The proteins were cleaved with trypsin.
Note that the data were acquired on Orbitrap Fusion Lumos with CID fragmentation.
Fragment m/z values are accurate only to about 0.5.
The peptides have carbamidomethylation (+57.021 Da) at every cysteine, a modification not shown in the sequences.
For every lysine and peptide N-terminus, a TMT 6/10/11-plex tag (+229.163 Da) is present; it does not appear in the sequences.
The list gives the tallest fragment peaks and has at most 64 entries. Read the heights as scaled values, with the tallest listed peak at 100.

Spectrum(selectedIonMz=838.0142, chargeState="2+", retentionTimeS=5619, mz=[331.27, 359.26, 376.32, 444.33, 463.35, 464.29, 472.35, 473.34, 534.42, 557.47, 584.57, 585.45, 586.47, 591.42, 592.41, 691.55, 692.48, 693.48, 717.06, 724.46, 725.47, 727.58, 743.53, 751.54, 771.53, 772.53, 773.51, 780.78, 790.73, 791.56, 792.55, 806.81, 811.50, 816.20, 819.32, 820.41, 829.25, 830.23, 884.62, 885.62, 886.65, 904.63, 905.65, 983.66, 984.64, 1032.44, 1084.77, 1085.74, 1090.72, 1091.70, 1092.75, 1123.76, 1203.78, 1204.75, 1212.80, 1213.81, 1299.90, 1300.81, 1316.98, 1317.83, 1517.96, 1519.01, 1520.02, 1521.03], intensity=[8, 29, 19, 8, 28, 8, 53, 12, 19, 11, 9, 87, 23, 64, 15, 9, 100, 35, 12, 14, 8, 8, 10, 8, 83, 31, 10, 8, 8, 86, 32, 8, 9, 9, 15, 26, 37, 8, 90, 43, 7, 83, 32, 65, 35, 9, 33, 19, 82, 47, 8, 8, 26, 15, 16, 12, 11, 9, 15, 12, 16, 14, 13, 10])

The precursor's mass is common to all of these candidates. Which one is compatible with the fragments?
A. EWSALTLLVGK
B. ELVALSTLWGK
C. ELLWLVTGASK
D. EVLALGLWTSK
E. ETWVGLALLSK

Answer: C

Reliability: 99%
Interpreted peaks: 376.32 -> y1 | 463.35 -> y2 | 534.42 -> y3 | 591.42 -> y4 | 692.48 -> y5 | 791.56 -> y6 | 904.63 -> y7 | 1090.72 -> y8 | 1203.78 -> y9 | 1316.98 -> y10 | 359.26 -> b1 | 472.35 -> b2 | 585.45 -> b3 | 771.53 -> b4 | 884.62 -> b5 | 983.66 -> b6 | 1084.77 -> b7 | 1212.80 -> b9 | 1299.90 -> b10 | 1123.76 -> b8-H2O | 331.27 -> a1 | 444.33 -> a2 | 557.47 -> a3 | 743.53 -> a4 | 829.25 -> prec-H2O++ | 464.29 -> y2 isotope | 473.34 -> b2 isotope | 586.47 -> b3 isotope | 592.41 -> y4 isotope | 693.48 -> y5 isotope | 772.53 -> b4 isotope | 792.55 -> y6 isotope | 885.62 -> b5 isotope | 905.65 -> y7 isotope | 984.64 -> b6 isotope | 1085.74 -> b7 isotope | 1091.70 -> y8 isotope | 1204.75 -> y9 isotope | 1213.81 -> b9 isotope | 1300.81 -> b10 isotope | 1317.83 -> y10 isotope